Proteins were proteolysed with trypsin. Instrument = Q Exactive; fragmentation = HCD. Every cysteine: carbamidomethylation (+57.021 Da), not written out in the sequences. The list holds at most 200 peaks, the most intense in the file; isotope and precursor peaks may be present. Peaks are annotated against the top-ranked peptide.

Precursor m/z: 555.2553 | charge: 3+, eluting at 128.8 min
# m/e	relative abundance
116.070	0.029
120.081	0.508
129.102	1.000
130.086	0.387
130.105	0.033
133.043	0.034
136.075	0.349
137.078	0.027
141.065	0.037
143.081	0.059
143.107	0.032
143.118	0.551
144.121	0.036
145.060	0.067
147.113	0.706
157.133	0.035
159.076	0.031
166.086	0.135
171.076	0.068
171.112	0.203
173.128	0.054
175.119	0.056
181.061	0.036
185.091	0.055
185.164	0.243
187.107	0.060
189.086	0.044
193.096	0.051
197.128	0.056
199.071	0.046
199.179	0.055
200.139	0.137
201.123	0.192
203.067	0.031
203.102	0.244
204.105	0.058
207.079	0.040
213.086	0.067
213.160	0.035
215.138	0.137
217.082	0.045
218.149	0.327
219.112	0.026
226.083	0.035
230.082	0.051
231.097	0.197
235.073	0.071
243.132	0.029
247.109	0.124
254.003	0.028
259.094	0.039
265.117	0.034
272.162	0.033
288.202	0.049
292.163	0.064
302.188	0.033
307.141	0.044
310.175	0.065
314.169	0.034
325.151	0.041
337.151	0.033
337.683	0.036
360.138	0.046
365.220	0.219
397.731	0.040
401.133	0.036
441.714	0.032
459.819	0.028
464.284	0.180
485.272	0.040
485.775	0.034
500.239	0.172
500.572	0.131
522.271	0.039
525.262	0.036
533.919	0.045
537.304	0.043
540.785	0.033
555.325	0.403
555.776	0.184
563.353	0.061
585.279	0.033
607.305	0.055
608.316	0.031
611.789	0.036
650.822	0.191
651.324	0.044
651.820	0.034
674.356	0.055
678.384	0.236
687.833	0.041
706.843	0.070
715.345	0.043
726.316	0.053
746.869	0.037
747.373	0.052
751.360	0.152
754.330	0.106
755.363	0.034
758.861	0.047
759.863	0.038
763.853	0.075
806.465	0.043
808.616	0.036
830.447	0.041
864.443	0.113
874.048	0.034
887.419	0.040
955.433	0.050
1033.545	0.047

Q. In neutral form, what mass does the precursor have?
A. Computed: 1662.744 Da. Method: (m/z − 1.00728) × 3.

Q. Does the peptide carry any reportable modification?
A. Yes, list oxidation on M1.

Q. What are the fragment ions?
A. 147.113 y1; 218.149 y2; 365.220 y3; 464.284 y4; 563.353 y5; 678.384 y6; 806.465 y7; 485.272 y8++; 607.305 y10++; 650.822 y11++; 715.345 y12++; 758.861 y13++; 235.073 b2; 129.102 y1-H2O; 130.086 y1-NH3; 200.139 y2-H2O; 201.123 y2-NH3; 540.785 y9-H2O++; 171.076 b2-CH4SO; 207.079 a2; 533.919 precursor-CH4SO+++; 314.169 internal-DVV; 120.081 imm(F); 136.075 imm(Y); 130.105 y1-H2O isotope; 137.078 imm(Y) isotope; 485.775 y8++ isotope; 651.324 y11++ isotope; 651.820 y11++ 2nd isotope

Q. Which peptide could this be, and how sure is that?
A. M(ox)SESDEYKDVVFAK
Posterior probability: 0.99
Could also be: n/a